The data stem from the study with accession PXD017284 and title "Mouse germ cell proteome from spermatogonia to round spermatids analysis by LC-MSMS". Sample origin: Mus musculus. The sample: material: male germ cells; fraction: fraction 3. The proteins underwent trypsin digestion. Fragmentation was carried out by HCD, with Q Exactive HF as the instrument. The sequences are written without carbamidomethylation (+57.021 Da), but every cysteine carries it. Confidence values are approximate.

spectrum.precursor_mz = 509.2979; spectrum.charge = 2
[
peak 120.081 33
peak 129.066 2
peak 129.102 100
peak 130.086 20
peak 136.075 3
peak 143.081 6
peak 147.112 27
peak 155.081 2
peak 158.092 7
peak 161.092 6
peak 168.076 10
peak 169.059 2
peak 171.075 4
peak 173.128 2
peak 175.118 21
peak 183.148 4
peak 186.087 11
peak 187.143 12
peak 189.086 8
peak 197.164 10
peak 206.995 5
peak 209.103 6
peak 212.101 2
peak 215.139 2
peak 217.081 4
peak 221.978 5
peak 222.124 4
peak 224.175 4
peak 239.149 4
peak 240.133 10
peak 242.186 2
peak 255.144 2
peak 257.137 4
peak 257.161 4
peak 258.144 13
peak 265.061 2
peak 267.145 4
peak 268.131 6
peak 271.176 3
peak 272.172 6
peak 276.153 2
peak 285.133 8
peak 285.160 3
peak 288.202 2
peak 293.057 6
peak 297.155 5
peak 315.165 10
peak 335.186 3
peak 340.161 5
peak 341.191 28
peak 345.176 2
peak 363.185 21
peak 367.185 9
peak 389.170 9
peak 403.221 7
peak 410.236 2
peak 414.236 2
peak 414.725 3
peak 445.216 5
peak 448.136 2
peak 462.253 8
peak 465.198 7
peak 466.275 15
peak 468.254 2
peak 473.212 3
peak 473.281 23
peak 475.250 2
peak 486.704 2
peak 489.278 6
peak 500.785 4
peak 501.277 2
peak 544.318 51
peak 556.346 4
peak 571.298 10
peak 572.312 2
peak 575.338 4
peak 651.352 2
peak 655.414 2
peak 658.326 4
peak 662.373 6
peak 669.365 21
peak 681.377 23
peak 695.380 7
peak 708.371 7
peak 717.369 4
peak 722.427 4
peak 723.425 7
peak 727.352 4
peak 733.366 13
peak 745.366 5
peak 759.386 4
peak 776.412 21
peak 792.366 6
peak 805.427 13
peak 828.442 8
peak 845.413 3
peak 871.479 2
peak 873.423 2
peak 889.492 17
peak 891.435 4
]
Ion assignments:
m/z 129.102: y1-18
m/z 130.086: y1-17
m/z 147.112: y1
m/z 224.175: b2-18
m/z 242.186: b2
m/z 258.144: y2-18
m/z 276.153: y2
m/z 345.176: y3-18
m/z 363.185: y3
m/z 462.253: y4
m/z 500.785: precursor-17^2
m/z 556.346: b5
m/z 575.338: y5
m/z 655.414: b6
m/z 662.373: y6
m/z 759.386: y7-17
m/z 776.412: y7
m/z 871.479: b8
m/z 889.492: y8
Top hit: KLNSLVSEK (confidence 0.99)
Modified residues: none; Chemical formula: C44H80N12O15; Calculated mass: 1016.5866 Da; Matched intensity: 31%; Cleavages seen: 8 of 8; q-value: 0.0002; Organism: Mus musculus
Likely also present: STFHAGQLR (2+), giving y1 175.118, b2 189.086, y2 288.202, b4 473.212, y4 473.281, y5 544.318, y6 681.377, y7 828.442